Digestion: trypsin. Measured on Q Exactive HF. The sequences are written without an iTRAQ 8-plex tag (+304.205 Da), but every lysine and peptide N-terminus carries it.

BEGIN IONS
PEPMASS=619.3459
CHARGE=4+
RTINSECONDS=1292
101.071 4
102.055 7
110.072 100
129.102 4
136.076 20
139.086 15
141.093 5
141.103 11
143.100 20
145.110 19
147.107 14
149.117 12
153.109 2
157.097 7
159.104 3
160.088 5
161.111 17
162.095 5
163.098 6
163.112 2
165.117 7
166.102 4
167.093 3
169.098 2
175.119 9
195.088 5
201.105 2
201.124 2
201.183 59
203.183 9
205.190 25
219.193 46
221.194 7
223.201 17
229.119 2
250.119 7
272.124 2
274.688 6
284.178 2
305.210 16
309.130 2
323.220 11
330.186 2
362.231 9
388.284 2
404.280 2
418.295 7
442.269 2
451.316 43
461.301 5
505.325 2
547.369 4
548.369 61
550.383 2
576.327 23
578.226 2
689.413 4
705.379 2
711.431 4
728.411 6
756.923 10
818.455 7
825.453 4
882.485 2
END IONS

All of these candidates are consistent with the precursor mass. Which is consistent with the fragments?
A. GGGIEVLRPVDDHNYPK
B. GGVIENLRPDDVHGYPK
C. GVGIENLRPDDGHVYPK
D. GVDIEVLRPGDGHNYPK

Candidate D: GVDIEVLRPGDGHNYPK.

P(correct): 99%
Explained peaks:
* 451.316 = y1
* 548.369 = y2
* 274.688 = y2++
* 711.431 = y3
* 362.231 = b1
* 461.301 = b2
* 576.327 = b3
* 689.413 = b4
* 818.455 = b5
* 728.411 = b11++
* 756.923 = b12++
* 825.453 = b13++
* 167.093 = int GH-CO
* 195.088 = int GH
* 201.124 = int DI-CO
* 229.119 = int DI
* 309.130 = int GHN
* 578.226 = int PGDGHN
* 102.055 = immonium E
* 110.072 = immonium H
* 136.076 = immonium Y
* 305.210 = tag ion